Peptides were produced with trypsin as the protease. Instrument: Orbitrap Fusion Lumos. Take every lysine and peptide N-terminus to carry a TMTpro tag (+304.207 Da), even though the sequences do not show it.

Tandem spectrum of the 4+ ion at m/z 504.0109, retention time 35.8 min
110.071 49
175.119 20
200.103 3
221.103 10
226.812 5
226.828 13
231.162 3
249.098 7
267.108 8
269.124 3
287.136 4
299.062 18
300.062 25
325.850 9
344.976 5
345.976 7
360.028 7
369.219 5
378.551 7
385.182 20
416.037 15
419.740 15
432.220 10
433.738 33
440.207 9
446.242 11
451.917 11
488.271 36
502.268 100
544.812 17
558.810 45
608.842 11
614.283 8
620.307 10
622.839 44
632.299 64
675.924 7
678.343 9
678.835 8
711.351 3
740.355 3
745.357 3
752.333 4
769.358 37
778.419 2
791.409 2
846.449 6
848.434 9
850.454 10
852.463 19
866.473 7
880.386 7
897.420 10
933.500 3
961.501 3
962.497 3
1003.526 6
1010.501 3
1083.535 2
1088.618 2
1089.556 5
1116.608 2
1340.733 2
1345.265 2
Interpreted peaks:
mz,ion
175.12,y1
432.22,y3
632.30,y5
769.36,y6
385.18,y6++
897.42,y7
1010.50,y8
231.16,b1++
369.22,b3++
866.47,b4
433.74,b4++
1003.53,b5
502.27,b5++
1116.61,b6
558.81,b6++
622.84,b7++
791.41,b10++
287.14,y2-NH3
752.33,y6-NH3
880.39,y7-NH3
440.21,y7-H2O++
1088.62,a6
200.10,int(AQ)
249.10,int(EH-H2O)
267.11,int(EH)
110.07,H immonium
Sequences that fit:
- RFEEHLQHEAQER	0.99
Chemical formula: C80[13C]7H134N26[15N]2O27; Precursor error: -0.2 ppm; Explained intensity: 60%; Measured neutral mass: 2012.014 Da; Stretches of unproven order: F2-E3, E9-A10, Q11-E12